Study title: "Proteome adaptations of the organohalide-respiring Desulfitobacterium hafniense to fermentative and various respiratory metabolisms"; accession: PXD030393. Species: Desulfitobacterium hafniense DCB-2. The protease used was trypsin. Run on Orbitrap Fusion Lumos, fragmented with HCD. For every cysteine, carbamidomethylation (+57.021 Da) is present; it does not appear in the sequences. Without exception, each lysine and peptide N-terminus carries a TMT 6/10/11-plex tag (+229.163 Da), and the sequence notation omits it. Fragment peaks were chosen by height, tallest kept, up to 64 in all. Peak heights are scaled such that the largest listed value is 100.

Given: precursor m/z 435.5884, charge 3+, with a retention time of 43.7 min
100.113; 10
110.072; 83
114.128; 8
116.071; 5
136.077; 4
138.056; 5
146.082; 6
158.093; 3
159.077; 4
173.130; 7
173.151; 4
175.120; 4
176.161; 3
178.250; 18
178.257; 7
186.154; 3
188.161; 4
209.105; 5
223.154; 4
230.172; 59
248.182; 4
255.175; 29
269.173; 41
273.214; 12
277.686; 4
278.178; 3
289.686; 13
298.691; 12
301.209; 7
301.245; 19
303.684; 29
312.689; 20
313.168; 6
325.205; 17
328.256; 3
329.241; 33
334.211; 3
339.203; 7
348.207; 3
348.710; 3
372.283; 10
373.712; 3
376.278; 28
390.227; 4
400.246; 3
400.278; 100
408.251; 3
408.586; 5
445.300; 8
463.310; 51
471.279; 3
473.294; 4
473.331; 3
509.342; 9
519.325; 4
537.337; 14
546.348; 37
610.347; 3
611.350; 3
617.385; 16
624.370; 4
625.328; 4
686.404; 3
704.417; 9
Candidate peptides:
1. VAHSAM(ox)SK (0.99)
Molecular formula: C50[13C]8H99N13[15N]2O16S; Calculated monoisotopic mass: 1303.7324 Da; Bonds covered: 7 of 7; Protein's organism: Desulfitobacterium hafniense; Precursor neutral mass: 1303.743 Da; Termini: one end was not made by the enzyme; Residues whose order the peaks leave open: none
Assignments: 110.072 (immonium H); 159.077 (internal SA); 209.105 (internal AH); 223.154 (y_2-H2O^2+); 230.172 (cleaved tag); 269.173 (b_3^2+); 301.245 (a_1); 303.684 (b_4-H2O^2+); 312.689 (b_4^2+); 329.241 (b_1); 339.203 (b_5-H2O^2+); 348.207 (b_5^2+); 372.283 (a_2); 376.278 (y_1); 400.278 (b_2); 445.300 (y_2-H2O); 463.310 (y_2); 509.342 (a_3); 519.325 (b_3-H2O); 537.337 (b_3); 546.348 (y_3-CH4SO); 610.347 (y_3); 617.385 (y_4-CH4SO); 624.370 (b_4); 704.417 (y_5-CH4SO)